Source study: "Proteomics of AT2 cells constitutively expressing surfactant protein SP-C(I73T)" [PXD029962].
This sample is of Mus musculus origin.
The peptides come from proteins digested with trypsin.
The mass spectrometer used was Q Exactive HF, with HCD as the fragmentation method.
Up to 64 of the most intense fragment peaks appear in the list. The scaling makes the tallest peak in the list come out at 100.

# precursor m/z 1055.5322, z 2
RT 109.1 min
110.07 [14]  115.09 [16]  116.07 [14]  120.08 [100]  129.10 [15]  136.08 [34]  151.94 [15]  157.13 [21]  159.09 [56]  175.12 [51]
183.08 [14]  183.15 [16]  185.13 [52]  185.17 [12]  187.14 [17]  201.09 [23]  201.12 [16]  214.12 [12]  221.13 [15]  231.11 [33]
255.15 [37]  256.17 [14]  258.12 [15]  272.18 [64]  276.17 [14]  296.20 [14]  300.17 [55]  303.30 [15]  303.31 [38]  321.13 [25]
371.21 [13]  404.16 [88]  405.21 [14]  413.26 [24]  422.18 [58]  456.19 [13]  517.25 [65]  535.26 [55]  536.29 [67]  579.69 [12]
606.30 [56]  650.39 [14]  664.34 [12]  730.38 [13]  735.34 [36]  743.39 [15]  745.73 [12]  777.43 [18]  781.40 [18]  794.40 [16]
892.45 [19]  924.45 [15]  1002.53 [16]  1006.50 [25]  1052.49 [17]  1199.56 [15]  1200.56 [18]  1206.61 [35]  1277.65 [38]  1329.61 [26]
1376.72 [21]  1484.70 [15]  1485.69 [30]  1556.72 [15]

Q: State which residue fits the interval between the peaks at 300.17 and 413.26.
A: A gap of 113.09 fits leucine or isoleucine (L/I), residue mass 113.08.

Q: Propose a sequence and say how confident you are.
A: {"WLLAAAGVEFEEEFLETR": 0.99}

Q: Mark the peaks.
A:
immonium F	120.08
immonium W	159.09
y1	175.12
int AAA	214.12
int LAA	256.17
a2	272.18
y2	276.17
b2	300.17
y3	405.21
b3	413.26
y6	794.40
y8	1052.49
y9	1199.56
y9 13C	1200.56
y12	1484.70

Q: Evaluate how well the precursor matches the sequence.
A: Calculation gives m/z 1055.5282, hence an error of +3.8 ppm.